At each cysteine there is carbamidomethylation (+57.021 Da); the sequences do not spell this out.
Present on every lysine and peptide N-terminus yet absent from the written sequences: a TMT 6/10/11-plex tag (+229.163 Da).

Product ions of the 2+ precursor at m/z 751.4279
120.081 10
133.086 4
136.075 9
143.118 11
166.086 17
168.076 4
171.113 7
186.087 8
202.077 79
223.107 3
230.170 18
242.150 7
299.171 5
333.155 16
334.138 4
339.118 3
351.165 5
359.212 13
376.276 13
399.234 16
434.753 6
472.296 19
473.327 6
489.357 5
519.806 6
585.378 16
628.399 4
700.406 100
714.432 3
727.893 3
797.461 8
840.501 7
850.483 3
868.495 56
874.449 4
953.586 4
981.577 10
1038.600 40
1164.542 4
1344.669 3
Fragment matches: 120.081 immonium F; 143.118 internal LG-CO; 166.086 y1; 171.113 internal LG; 186.087 internal QG; 223.107 y2; 230.170 cleaved tag; 242.150 internal LQ; 299.171 internal GLQ; 333.155 y3-H2O; 334.138 y3-NH3; 351.165 y3; 359.212 b1; 472.296 b2; 585.378 b3; 700.406 b4; 797.461 b5; 840.501 a6; 850.483 b6-H2O; 868.495 b6; 953.586 a7; 981.577 b7; 1038.600 b8
Possible peptides:
* EIIDPALGLQGF: 50%
* ELIDPAIGLQGF: 50%
The I/L forms fit the peaks equally well.
Precursor neutral mass: 1500.841 Da

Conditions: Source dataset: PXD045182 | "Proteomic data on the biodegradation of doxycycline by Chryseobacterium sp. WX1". organism=Chryseobacterium sp. P567. Conditions of this sample: strain: WX1; material: cells; time: 24 h; medium: doxycycline degradation medium. Enzymatic digestion was performed using trypsin. Peptides were fragmented with HCD and the spectra were recorded on Orbitrap Exploris 480.